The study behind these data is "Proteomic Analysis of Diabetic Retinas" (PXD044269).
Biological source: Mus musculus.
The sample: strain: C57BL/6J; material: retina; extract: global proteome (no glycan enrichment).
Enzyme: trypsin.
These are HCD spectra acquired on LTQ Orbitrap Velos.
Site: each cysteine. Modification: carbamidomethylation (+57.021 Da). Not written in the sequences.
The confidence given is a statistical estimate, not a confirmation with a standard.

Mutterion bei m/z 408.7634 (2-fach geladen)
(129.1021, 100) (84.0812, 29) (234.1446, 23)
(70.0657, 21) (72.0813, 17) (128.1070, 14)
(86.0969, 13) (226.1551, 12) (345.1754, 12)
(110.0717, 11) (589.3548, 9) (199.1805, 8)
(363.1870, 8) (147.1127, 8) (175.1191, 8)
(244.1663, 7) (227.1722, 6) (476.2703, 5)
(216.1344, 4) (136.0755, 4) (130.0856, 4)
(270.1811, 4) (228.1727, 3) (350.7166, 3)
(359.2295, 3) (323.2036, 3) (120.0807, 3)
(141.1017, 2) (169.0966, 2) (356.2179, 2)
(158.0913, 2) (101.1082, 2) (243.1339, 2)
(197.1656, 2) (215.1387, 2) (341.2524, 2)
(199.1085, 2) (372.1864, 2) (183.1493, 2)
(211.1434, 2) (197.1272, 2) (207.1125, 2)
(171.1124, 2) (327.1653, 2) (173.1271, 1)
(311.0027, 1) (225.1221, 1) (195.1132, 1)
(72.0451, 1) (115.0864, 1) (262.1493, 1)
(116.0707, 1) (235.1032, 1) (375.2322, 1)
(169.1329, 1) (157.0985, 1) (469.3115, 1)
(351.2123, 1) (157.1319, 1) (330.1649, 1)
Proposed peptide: VKLIESK (0.99)
Chemical formula: C37H69N9O11
Matched intensity: 64%
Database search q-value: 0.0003
Neutral mass: 815.512 Da
Fragment assignments: 129.10: y1-H2O; 84.08: K-NH3 immonium; 234.14: y2; 72.08: V immonium; 86.10: L/I immonium; 345.18: y3-H2O; 589.35: y5; 363.19: y3; 147.11: y1; 476.27: y4; 216.13: y2-H2O; 130.09: y1-NH3; 228.17: b2; 350.72: y6-NH3^2; 359.23: y6^2; 356.22: int(LIE); 101.11: K immonium; 341.25: b3; 211.14: b2-NH3; 330.16: int(IES)